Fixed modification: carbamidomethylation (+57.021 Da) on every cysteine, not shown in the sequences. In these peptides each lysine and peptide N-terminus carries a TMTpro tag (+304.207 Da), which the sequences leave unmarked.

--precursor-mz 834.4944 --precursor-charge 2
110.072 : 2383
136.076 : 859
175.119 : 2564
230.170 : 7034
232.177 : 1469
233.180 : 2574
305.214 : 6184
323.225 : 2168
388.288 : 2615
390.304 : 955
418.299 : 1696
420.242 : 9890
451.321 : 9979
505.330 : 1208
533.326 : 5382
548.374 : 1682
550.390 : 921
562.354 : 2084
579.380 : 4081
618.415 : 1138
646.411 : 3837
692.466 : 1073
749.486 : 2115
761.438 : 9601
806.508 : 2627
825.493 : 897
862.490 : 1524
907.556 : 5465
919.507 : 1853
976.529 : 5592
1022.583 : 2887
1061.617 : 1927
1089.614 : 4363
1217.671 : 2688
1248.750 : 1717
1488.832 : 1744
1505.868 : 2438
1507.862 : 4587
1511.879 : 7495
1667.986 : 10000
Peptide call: DLLN(deam)TGGIQK
How sure: 0.99
PTMs: deamidation on N4
Error: -0.5 ppm
Share of listed intensity explained: 69%
Protein: Plakophilin-2 (PKP2, Q99959)
Protein's organism: Homo sapiens
Order not shown by the fragments: none
Ion assignments: 305.214 -> cleaved tag, 420.242 -> b1, 451.321 -> y1, 505.330 -> a2, 533.326 -> b2, 562.354 -> y2-NH3, 579.380 -> y2, 618.415 -> a3, 646.411 -> b3, 692.466 -> y3, 749.486 -> y4, 761.438 -> b4, 806.508 -> y5, 825.493 -> parent-H2O++, 862.490 -> b5, 907.556 -> y6, 919.507 -> b6, 976.529 -> b7, 1022.583 -> y7, 1061.617 -> a8, 1089.614 -> b8, 1217.671 -> b9, 1248.750 -> y9, 1667.986 -> parent

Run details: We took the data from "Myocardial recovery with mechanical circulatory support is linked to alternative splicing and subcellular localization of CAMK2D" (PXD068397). Organism(s): Homo sapiens. Digest: trypsin. The instrument was Q Exactive HF-X. The software merged each recognised isotope cluster into one peak at charge 1.